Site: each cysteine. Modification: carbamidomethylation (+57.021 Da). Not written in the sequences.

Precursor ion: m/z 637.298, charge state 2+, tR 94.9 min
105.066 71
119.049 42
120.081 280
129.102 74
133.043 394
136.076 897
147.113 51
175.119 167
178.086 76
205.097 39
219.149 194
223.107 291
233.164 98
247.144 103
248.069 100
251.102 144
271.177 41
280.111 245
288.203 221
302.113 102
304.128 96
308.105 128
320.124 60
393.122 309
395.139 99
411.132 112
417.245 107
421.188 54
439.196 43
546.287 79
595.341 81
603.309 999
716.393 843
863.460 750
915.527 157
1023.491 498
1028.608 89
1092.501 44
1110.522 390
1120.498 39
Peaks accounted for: 175.119 (y1), 288.203 (y2), 417.245 (y3), 546.287 (y4), 603.309 (y5), 716.393 (y6), 863.460 (y7), 1023.491 (y8), 1110.522 (y9), 251.102 (b2), 411.132 (b3), 271.177 (y2-NH3), 393.122 (b3-H2O), 223.107 (a2), 248.069 (SC internal), 280.111 (CF-CO internal), 308.105 (CF internal), 395.139 (SCF internal), 421.188 (CFL internal), 120.081 (immonium F), 133.043 (immonium C(cam)), 136.076 (immonium Y)
Peptide: YSCFLGEELR
Chance of being right: 99%
Alternatives: nothing close
Elemental formula: C56H84N14O18S | Calculated mass: 1272.5809 Da | Matched intensity: 83% | Backbone bonds with an ion: 9 of 9 | Species: Rattus norvegicus | Order taken from the database: none

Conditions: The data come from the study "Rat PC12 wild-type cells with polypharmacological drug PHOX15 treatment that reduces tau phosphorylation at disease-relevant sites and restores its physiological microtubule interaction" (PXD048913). Sampled organism(s): Rattus norvegicus. Cleaved with trypsin. Instrument | Q Exactive.